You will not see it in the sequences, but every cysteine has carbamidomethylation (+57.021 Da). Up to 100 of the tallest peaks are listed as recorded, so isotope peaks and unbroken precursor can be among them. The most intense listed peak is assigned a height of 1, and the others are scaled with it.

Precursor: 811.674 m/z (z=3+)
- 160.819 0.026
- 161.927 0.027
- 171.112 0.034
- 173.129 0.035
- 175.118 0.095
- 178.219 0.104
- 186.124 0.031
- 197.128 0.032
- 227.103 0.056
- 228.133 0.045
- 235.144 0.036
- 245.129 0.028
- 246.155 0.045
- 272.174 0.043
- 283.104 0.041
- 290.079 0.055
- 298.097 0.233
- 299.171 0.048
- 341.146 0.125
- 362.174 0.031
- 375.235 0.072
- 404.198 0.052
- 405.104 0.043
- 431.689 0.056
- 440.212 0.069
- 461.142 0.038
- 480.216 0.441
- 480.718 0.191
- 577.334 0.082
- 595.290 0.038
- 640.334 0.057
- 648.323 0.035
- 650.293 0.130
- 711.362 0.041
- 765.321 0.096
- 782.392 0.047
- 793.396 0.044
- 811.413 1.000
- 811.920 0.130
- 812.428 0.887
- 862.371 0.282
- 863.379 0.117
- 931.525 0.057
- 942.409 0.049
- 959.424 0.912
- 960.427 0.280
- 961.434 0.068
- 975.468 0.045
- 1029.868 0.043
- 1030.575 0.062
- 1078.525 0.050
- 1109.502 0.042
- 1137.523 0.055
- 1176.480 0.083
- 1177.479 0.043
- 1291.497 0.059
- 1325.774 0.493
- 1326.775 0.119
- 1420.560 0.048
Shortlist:
- LSPENVAAACEDGCPPDCDSLR - 99%
Modified residues: only the fixed ones
Molecular formula: C96H153N29O39S3
Calculated monoisotopic mass: 2432.0043 Da
Explained intensity: 47%
Cleavages seen: 12 of 21
Organism: Homo sapiens
Marked peaks: 171.11 int VA, 173.13 a2, 175.12 y1, 227.10 int PE, 290.08 int CE, 341.15 int PEN, 375.24 y3, 405.10 int CED, 431.69 y7^2, 440.21 int PENV, 480.22 y8^2, 480.72 y8^2 13C, 640.33 b6, 650.29 y5, 711.36 b7, 765.32 y6, 782.39 b8, 862.37 y7, 863.38 y7 13C, 942.41 y8-NH3, 959.42 y8, 960.43 y8 13C, 961.43 y8 13C2, 1176.48 y10, 1177.48 y10 13C, 1291.50 y11, 1420.56 y12

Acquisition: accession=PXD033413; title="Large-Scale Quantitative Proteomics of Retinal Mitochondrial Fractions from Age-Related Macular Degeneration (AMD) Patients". Derived from Homo sapiens. The sample: material: retinal pigment epithelium, organelle-enriched fraction; clinical group: no AMD (Minnesota Grading System stage 1). Proteolytic enzyme: trypsin. The experiment used Orbitrap Fusion Lumos as its mass spectrometer.